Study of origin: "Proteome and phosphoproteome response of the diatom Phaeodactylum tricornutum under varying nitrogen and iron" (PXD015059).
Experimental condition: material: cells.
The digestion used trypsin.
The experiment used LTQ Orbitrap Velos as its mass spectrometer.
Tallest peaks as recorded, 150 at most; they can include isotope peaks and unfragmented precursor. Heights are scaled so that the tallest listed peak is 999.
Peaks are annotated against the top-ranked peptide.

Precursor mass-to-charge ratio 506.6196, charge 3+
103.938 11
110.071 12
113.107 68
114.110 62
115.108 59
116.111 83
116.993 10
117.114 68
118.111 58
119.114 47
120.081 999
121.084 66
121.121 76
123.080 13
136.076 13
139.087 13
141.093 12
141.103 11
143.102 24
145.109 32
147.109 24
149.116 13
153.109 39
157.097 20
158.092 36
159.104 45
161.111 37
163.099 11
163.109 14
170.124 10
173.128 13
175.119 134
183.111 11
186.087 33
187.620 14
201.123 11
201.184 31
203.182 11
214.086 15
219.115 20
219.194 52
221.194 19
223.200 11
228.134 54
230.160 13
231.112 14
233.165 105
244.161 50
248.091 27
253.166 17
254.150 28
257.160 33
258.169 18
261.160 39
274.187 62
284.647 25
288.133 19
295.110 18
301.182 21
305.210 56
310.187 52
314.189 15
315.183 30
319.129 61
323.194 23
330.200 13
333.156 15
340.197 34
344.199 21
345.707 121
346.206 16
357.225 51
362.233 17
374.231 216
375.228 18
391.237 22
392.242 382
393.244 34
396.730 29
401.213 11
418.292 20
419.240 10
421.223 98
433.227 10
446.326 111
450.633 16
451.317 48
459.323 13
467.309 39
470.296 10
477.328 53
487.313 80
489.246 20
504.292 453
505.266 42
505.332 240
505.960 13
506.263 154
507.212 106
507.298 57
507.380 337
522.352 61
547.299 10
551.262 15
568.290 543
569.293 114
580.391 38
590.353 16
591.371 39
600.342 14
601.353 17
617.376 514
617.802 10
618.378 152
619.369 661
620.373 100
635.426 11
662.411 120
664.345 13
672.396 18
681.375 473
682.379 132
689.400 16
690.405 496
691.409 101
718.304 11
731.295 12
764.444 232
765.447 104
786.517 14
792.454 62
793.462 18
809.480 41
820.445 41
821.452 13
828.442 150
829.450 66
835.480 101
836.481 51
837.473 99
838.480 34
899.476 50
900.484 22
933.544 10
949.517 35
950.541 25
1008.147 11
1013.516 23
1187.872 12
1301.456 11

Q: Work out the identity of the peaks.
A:
y1 +R 175.119
y2 +V 274.187
y3 +M[Oxidation] 421.223
y4 +F 568.290
y4 2+ 284.647
y5 +L 681.375
y6 +F 828.442
y7 +A 899.476
y8 +N 1013.516
b1 +[iTRAQ8plex]-S 392.242
b3 +LN 619.369
b4 +A 690.405
b5 +F 837.473
y1-NH3 158.092
y2-NH3 257.160
y3-CH4SO 357.225
y4-CH4SO 504.292
y4-NH3 551.262
y5-CH4SO 617.376
y5-NH3 664.345
y6-CH4SO 764.444
y7-CH4SO 835.480
y8-CH4SO 949.517
b2-H2O 487.313
b3-H2O 601.353
b4-H2O 672.396
b5-NH3 820.445
b6-NH3 933.544
a2 477.328
a3 591.371
a4 662.411
a5 809.480
internal NA 186.087
internal LN 228.134
internal FL-CO 233.165
internal FL 261.160
internal FM[Oxidation] 295.110
internal NAF 333.156
tag ion 305.210
reporter ion 113.107
reporter ion 114.110
reporter ion 115.108
reporter ion 116.111
reporter ion 117.114
reporter ion 118.111
reporter ion 119.114
reporter ion 121.121
b1 iso1 393.244
y4 iso1 569.293
y5-CH4SO iso1 618.378
b3 iso1 620.373
y5 iso1 682.379
b4 iso1 691.409
y6-CH4SO iso1 765.447
b5-NH3 iso1 821.452
y6 iso1 829.450
y7-CH4SO iso1 836.481
b5 iso1 838.480
y7 iso1 900.484

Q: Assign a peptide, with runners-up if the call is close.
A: [iTRAQ8plex]-SLNAFLFM[Oxidation]VR
Probability correct: 99%

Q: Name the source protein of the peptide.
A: FIST C-domain domain-containing protein (PTTT1_LOCUS23057, A0A8J9SM02), residues 20 to 29.

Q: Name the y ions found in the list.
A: y1, y2, y3, y4, y5, y6, y7 and y8.

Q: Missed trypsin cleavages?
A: None were missed.